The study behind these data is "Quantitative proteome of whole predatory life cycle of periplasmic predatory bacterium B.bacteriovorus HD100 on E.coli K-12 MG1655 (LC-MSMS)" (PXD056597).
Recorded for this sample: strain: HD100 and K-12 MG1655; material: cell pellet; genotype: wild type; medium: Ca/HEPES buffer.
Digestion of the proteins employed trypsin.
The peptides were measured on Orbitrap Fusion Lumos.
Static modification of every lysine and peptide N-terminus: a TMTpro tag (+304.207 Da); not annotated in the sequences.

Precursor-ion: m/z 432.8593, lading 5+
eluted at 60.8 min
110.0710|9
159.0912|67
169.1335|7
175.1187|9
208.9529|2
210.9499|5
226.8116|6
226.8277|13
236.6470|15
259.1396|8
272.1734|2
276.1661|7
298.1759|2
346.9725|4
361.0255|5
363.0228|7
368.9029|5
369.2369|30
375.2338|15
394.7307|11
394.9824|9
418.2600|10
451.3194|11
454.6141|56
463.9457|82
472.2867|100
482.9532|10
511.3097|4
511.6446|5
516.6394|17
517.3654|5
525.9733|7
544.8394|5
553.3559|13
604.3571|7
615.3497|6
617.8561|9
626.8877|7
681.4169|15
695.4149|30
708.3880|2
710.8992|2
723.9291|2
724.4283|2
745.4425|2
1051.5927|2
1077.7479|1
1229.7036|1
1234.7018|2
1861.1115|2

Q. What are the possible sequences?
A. {"KRPDFHWIPVTR": "99%"}

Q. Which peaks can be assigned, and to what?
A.
110.07 H immonium
159.09 W immonium
175.12 y1
236.65 y4++
259.14 y2-NH3
276.17 y2
298.18 int PVT
369.24 b4+++
375.23 y3
418.26 b5+++
463.95 b6+++
472.29 y4
525.97 b7+++
544.84 b4-NH3++
553.36 b4++
626.89 b5++
695.41 b6++

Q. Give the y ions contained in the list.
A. y1, y2, y3 and y4.